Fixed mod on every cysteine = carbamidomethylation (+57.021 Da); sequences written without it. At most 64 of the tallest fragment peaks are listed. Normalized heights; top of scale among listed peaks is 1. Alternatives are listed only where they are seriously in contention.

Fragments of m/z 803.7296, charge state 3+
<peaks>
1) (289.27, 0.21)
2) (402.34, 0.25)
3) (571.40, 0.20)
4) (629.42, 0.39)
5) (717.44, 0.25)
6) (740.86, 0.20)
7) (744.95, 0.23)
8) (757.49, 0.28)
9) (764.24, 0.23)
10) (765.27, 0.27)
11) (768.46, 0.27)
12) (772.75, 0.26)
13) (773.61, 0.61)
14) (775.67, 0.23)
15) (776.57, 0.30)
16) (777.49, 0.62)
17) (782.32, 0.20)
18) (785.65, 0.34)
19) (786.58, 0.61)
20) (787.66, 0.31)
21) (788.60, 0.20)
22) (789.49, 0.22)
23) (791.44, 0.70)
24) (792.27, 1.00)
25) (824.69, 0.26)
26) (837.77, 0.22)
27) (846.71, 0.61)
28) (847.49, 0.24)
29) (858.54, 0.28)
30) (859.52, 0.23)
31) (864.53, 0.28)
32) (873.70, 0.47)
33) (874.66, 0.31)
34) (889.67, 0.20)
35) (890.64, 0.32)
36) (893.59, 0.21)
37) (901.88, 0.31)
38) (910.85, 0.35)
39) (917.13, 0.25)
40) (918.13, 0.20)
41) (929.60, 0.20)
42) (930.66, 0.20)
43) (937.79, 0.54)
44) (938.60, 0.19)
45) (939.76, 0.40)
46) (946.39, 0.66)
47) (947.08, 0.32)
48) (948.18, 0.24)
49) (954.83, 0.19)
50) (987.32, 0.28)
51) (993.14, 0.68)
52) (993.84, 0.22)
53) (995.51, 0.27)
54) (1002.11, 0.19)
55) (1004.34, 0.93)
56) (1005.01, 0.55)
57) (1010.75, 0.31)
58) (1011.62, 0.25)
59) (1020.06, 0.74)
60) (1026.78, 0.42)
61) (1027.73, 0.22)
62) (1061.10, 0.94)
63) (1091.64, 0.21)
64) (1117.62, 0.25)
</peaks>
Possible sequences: {"EVAAFAQFGSDLDQ(+0.98)ATQNLLNR": "fairly high, 85%", "none of these": "very low, 15%"}
Calculated mass: 2408.1608 Da
Precursor mass error: +2.6 ppm
Bond coverage: 12 of 21
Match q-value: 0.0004
Measured neutral mass: 2408.167 Da
Fragment ions:
- 289.27: y_2
- 402.34: y_3
- 629.42: y_5
- 717.44: b_7
- 740.86: b_14^2+
- 744.95: y_13^2+
- 757.49: y_6
- 773.61: y_14^2+
- 776.57: b_15^2+
- 858.54: y_7
- 864.53: b_8
- 910.85: y_16^2+
- 929.60: y_8
- 946.39: y_17^2+
- 995.51: b_19-H2O^2+
- 1004.34: b_19^2+
- 1020.06: y_18^2+
- 1061.10: b_20^2+

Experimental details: Species sampled: Magallana gigas. Sample details: material: gill mitochondria; extract: phosphoprotein-enriched mitochondrial proteins. Enzymatic digestion was performed using trypsin. The fragment scans are low resolution (about ±0.5 m/z).